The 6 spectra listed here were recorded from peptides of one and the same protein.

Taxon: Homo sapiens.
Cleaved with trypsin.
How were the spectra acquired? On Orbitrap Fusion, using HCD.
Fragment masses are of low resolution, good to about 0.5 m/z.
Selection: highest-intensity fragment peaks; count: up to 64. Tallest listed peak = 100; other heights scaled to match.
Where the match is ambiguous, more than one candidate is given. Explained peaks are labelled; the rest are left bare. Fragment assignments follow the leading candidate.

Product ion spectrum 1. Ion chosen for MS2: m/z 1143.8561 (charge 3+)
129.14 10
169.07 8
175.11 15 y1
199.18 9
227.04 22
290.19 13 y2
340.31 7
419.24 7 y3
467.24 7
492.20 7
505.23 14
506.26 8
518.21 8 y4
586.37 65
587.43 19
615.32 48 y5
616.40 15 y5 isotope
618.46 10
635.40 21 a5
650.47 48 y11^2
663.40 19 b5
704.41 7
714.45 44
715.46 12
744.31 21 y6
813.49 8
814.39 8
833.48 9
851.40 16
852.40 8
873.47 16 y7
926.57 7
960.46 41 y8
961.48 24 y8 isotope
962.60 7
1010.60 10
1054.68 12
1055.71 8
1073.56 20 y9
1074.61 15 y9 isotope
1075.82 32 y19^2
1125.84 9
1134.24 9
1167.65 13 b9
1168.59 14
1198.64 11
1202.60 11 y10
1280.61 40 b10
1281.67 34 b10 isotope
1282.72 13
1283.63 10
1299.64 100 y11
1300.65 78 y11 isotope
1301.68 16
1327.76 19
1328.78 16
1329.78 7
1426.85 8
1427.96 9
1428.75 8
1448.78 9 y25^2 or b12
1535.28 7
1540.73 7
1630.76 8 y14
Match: LKYEEPEYDIPAFGFDSEPELSEEPVEDR
Estimated probability: 0.99

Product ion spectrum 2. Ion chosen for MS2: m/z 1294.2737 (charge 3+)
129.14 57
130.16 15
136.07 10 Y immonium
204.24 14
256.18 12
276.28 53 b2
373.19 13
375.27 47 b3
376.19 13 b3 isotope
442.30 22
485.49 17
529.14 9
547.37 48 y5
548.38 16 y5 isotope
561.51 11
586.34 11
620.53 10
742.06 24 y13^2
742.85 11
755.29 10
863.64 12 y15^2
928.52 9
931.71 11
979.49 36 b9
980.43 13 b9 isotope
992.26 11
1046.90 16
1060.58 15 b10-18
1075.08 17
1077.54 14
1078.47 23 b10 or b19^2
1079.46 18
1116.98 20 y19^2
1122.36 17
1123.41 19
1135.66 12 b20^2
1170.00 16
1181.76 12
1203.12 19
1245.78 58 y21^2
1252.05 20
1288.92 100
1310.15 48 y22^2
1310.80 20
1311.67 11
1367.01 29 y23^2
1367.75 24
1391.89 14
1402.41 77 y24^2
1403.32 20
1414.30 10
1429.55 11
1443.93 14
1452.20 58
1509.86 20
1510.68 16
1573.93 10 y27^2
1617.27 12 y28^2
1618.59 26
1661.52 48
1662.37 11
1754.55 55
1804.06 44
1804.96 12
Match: FKVGESSEDVALEEETIYENEGFRPYAEDTLSAR
Estimated probability: 0.99

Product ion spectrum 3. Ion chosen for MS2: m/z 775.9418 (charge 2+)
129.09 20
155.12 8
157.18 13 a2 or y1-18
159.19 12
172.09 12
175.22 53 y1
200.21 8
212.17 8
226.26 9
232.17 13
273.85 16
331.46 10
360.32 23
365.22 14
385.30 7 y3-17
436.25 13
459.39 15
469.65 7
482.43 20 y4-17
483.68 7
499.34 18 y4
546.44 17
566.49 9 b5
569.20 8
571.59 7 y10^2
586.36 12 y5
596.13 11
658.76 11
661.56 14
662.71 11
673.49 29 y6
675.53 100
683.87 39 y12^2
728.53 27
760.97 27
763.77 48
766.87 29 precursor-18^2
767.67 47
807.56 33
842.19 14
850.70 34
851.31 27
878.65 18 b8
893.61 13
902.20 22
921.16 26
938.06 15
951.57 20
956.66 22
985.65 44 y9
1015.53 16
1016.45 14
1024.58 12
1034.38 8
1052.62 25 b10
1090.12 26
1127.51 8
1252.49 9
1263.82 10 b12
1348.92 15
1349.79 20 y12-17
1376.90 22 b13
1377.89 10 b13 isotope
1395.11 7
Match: IAPQRAQISSPNLR
Estimated probability: 0.99

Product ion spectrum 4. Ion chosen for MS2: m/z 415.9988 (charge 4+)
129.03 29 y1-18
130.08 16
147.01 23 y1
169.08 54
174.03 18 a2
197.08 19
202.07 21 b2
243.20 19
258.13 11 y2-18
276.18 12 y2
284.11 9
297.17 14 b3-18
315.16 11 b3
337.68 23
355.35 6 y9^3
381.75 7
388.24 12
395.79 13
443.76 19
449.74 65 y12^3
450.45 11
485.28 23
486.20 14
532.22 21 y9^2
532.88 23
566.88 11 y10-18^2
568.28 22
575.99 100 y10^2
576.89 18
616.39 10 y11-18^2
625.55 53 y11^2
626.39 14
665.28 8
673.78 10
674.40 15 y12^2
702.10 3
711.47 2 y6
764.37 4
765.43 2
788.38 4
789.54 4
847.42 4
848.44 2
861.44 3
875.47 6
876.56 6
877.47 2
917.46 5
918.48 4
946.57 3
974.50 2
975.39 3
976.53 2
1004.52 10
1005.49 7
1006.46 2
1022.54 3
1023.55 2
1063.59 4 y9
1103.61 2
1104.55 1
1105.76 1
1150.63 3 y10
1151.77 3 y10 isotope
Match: NSIPVSPVRPKPIEK
Estimated probability: 0.99

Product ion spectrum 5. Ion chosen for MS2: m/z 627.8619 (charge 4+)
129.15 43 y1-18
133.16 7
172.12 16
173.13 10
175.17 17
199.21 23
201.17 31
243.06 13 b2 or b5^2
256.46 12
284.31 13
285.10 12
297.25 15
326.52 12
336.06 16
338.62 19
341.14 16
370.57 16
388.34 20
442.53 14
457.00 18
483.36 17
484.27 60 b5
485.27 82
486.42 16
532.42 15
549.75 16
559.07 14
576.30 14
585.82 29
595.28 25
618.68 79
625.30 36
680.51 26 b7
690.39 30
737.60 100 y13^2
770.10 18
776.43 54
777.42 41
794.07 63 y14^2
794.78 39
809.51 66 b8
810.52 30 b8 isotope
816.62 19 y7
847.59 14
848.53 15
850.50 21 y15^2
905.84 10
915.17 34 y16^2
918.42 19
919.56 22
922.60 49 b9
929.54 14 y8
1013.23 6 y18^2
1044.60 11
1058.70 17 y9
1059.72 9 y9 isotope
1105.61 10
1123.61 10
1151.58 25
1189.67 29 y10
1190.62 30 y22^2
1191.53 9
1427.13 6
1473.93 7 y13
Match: KNLAGPVEIIGNIMEISNLLNKK
Estimated probability: 0.99

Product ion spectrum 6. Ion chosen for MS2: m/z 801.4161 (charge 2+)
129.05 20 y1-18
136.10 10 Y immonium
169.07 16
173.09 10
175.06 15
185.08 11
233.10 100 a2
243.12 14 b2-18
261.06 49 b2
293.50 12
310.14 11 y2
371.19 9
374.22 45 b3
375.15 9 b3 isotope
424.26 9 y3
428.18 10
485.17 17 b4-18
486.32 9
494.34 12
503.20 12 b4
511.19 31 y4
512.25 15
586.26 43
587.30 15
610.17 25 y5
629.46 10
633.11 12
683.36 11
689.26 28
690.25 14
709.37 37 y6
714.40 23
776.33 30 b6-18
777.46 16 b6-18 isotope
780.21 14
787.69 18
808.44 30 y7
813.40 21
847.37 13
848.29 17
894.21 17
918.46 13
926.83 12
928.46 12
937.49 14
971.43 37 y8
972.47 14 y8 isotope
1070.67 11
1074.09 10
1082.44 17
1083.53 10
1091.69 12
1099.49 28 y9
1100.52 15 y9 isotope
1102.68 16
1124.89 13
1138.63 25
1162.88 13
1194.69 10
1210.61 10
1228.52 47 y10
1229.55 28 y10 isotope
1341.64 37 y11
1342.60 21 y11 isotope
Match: M(+15.99)ILEQYVVVSNYK
Estimated probability: 0.99

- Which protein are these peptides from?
  SH3 and PX domain-containing protein 2A (SH3PXD2A, Q5TCZ1).

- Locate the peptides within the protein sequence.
  MILEQYVVVSNYK (166-178), KNLAGPVEIIGNIMEISNLLNKK (332-354), IAPQRAQISSPNLR (412-425), LKYEEPEYDIPAFGFDSEPELSEEPVEDR (551-579), FKVGESSEDVALEEETIYENEGFRPYAEDTLSAR (603-636), NSIPVSPVRPKPIEK (1051-1065).

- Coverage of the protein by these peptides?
  128 of 1133 residues, which is 11%.